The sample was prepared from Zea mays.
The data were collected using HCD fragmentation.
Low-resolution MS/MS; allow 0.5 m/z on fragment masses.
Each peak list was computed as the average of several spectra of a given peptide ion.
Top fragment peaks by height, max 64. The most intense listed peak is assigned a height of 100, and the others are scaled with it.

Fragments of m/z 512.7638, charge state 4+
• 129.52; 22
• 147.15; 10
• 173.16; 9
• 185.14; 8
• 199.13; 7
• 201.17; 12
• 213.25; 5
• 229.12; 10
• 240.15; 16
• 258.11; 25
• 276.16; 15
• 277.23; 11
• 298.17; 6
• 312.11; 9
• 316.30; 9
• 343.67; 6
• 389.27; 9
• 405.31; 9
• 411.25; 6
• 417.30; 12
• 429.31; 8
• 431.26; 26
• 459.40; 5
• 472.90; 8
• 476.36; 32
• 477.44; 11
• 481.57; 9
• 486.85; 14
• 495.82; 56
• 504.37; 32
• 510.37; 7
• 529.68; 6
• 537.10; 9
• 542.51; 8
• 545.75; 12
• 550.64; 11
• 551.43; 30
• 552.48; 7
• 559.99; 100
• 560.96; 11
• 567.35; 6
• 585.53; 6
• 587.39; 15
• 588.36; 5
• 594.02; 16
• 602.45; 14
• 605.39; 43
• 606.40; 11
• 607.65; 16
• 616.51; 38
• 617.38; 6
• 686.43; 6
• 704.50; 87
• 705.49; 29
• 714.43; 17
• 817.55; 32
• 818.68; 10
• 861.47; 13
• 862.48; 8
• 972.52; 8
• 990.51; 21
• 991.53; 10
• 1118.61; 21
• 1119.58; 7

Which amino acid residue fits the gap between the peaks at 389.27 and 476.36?
The separation is 87.09, consistent with serine (S) at residue mass 87.03.

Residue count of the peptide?
Length: 17 residues.

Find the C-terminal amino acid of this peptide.
Lysine, written K.

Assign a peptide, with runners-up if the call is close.
KEDHGFFEQLLVESLEK
Estimated probability: 0.99

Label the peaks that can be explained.
- y1, 147.15
- y2, 276.16
- y3, 389.27
- y4, 476.36
- y5, 605.39
- y6, 704.50
- y7, 817.55
- b4, 510.37
- b5, 567.35
- b6, 714.43
- b7, 861.47
- b7++, 431.26
- b8, 990.51
- b8++, 495.82
- b9, 1118.61
- b9++, 559.99
- b10++, 616.51
- y4-NH3, 459.40
- y5-H2O, 587.39
- y10-H2O++, 585.53
- b2-H2O, 240.15
- b8-H2O, 972.52
- b8-H2O++, 486.85
- y4 13C, 477.44
- y5 13C, 606.40
- y6 13C, 705.49
- y7 13C, 818.68
- b7 13C, 862.48
- b8 13C, 991.53
- b9 13C, 1119.58

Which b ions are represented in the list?
b4, b5, b6, b7, b8, b9 and b10.